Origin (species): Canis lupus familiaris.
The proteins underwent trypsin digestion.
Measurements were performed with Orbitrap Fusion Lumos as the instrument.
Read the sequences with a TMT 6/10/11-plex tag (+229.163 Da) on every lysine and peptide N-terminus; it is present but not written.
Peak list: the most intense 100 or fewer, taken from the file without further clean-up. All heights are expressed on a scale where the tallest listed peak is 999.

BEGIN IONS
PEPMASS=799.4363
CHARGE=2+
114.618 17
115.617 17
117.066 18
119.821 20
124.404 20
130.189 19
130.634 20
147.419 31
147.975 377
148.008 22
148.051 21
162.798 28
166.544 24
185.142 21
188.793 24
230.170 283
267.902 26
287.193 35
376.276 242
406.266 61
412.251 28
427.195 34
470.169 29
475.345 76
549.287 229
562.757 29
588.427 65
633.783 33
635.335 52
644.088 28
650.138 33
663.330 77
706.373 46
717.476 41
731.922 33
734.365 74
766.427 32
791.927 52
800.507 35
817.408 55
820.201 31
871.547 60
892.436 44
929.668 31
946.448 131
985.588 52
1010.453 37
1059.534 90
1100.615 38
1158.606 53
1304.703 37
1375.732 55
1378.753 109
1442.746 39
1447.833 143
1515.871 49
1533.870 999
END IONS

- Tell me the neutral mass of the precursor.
  That works out to 1596.858 Da: (m/z − 1.00728) × 2.

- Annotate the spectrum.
  376.276 y1; 475.345 y2; 588.427 y3; 717.476 y4; 287.193 b1; 549.287 b3; 663.330 b4; 734.365 b5; 1010.453 b7; 800.507 y5-CH4SO; 871.547 y6-CH4SO; 985.588 y7-CH4SO; 1100.615 y8-CH4SO; 817.408 b6-CH4SO; 946.448 b7-CH4SO; 1059.534 b8-CH4SO; 1158.606 b9-CH4SO; 406.266 a2; 635.335 a4; 706.373 a5; 230.170 intact tag

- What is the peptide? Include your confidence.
  GFDNAM(+15.99)ELVK
Reliability: 99%

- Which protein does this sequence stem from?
  FYVE, RhoGEF and PH domain containing 4 (FGD4, A0A8I3P4Q2), residues 480 to 489; it is shared, with other genes numbering 1.

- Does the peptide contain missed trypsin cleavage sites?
  No site was missed.